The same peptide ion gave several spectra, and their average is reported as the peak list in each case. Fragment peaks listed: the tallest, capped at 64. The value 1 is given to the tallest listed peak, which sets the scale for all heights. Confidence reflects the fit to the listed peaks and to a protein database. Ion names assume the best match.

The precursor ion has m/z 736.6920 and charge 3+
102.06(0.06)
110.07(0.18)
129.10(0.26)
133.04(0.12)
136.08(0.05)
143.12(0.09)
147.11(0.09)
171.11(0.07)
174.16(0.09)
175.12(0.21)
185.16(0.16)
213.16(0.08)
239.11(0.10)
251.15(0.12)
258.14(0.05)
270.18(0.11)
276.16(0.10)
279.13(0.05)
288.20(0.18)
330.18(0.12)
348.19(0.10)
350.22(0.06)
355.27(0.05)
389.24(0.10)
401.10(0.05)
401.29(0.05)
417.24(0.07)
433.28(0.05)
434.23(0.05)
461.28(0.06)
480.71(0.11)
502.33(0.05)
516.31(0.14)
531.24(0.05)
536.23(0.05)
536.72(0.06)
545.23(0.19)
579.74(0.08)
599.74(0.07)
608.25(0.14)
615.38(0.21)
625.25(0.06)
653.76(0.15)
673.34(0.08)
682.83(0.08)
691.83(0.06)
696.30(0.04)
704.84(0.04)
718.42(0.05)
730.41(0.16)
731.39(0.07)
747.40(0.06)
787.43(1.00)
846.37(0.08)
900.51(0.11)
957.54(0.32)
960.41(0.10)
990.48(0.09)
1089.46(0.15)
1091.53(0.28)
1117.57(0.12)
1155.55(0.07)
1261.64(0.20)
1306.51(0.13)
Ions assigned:
* 175.12 = y1 +R
* 288.20 = y2 +L
* 401.29 = y3 +I
* 1155.55 = y10
* 110.07 = Imm-H
Candidate: WGHSAIVNTSGNGDC[Carboxymethyl]HIILR
P(correct): 0.60

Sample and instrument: Sample organism: Escherichia coli. Ions fragmented via HCD.